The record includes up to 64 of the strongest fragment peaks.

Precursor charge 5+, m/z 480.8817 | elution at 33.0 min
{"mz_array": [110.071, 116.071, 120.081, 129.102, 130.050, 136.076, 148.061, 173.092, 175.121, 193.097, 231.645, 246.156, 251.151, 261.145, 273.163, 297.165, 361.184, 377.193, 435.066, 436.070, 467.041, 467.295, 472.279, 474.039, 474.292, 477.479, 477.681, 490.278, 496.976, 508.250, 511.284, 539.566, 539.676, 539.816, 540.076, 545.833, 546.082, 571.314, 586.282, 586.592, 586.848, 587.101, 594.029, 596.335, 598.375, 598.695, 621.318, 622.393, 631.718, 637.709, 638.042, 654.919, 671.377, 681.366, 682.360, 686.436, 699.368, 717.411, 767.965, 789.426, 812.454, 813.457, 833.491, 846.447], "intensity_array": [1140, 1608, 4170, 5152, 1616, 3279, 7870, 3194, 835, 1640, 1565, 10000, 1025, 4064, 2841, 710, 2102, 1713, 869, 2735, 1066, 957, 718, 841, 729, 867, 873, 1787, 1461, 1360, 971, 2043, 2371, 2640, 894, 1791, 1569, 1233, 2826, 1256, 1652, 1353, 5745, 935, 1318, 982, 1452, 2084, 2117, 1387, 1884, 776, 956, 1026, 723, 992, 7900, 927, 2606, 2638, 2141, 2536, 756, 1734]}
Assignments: imm(F) = 120.081, imm(Y) = 136.076, y1 = 175.121, a2 = 193.097, y2 = 246.156, y3 = 361.184, b3 = 377.193, precursor-NH3^5 = 477.479, precursor-NH3^5 iso1 = 477.681, b4 = 490.278, y12+++ = 496.976, y4 = 508.250, y13+++ = 539.676, y14+++ = 594.029, b14+++ = 598.695, b5 = 621.318, b15+++ = 631.718, y15+++ = 637.709, y15+++ iso1 = 638.042
Rank 1: GYRIMYKKRTKRLVVFDAR
How sure: 99%
Not ruled out: none close
PTMs: none
Monoisotopic mass: 2399.3736 Da
Share of listed intensity explained: 35%
Bonds covered: 10 of 18
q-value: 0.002

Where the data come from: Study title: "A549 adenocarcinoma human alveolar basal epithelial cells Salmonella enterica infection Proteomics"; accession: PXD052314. Species in the dataset: Escherichia coli and Homo sapiens. The sample: strain: A549; material: cells. Measurement was carried out with no protease digestion. MS instrument: Orbitrap Exploris 480 | fragmentation: HCD.